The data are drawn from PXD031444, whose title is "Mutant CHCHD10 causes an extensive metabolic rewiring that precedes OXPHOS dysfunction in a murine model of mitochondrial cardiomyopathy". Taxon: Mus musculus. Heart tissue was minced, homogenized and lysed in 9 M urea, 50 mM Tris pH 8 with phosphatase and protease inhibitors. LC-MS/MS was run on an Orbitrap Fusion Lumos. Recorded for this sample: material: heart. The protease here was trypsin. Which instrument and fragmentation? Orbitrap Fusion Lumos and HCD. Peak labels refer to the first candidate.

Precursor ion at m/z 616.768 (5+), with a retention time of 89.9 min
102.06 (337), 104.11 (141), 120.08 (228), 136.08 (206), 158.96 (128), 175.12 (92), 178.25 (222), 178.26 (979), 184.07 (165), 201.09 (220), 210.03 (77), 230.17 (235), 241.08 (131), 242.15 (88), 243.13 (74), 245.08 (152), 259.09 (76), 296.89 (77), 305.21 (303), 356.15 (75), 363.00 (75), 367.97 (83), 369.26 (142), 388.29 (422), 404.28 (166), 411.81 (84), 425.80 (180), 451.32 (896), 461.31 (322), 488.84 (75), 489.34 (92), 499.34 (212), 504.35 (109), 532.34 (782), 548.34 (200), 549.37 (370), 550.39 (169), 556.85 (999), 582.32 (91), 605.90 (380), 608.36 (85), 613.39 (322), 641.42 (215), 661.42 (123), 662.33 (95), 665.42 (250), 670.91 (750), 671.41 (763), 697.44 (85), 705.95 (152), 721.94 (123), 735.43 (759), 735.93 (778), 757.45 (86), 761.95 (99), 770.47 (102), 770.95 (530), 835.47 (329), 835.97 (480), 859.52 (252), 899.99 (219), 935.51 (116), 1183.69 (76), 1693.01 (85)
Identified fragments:
ion	m/z
y1+	451.32
y2+	550.39
y3+	665.42
y4++	549.37
y5++	605.90
y6++	641.42
y7++	705.95
y8++	770.47
b1++	369.26
b2++	425.80
b3++	499.34
b4++	556.85
b5++	613.39
b6++	670.91
b7++	735.43
b8++	770.95
b9++	835.47
b10++	899.99
b11++	935.51
b4-NH3++	548.34
b8-H2O++	761.95
EA internal	201.09
EE-H2O internal	241.08
DE internal	245.08
EE internal	259.09
IK(tmtpro)D internal	661.42
imm. E	102.06
imm. F	120.08
whole tag	305.21
b6++ isotope	671.41
b7++ isotope	735.93
b9++ isotope	835.97
Match: (tmtpro)-K(tmtpro)IFDIDEAEEAIK(tmtpro)DVK(tmtpro)
Match confidence: confident, 99%
Elemental formula: C115[13C]28H235N23[15N]8O41
Matched intensity: 66%
Bond coverage: 15 of 15
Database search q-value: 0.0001
Source protein: Eukaryotic translation initiation factor 2 subunit 2 (Eif2s2, Q99L45)